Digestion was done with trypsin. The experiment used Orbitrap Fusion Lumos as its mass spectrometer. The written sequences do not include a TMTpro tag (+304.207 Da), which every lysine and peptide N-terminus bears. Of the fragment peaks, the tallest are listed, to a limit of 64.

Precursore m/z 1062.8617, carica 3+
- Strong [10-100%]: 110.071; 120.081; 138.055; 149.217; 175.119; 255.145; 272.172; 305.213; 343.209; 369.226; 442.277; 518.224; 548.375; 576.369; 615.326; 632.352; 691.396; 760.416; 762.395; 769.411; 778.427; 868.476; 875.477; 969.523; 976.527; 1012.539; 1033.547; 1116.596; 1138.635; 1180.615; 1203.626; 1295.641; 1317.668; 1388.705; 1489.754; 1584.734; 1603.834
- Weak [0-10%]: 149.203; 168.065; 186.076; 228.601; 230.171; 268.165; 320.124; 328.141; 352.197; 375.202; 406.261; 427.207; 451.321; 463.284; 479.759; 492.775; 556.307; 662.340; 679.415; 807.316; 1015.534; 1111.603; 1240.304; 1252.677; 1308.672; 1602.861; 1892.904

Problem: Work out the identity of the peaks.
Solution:
imm H	110.071
imm F	120.081
y1	175.119
y2-NH3	255.145
internal-VAP	268.165
y2	272.172
intact tag	305.213
internal-GFD	320.124
internal-HW(kyn)	328.141
y3	343.209
b1	406.261
internal-VHW(kyn)	427.207
y4	442.277
b2	463.284
internal-PTGFD	518.224
a3	548.375
b3	576.369
y5-NH3	615.326
y5	632.352
b4	691.396
b5-H2O	760.416
y6	769.411
b5	778.427
y7	868.476
b6	875.477
y8	969.523
b7	976.527
b8-H2O	1015.534
b8	1033.547
y9	1116.596
b9	1180.615
y10	1203.626
b10	1295.641
y11	1317.668
y12	1388.705
y13	1489.754
b13	1584.734

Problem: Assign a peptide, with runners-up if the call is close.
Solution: TGLDSPTGFDSSDITANSFTVHW(kyn)VAPR
Reliability: 90%

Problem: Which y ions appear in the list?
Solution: y1, y2, y3, y4, y5, y6, y7, y8, y9, y10, y11, y12 and y13.

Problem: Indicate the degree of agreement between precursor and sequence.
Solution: Theory gives m/z 1062.8603; the error is then +1.3 ppm.

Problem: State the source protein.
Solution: Fibronectin (Fn1, P11276), residues 1446 to 1472.

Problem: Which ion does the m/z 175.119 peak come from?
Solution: m/z 175.119 is labelled y1, which refers to the last residue (R), charge 1+.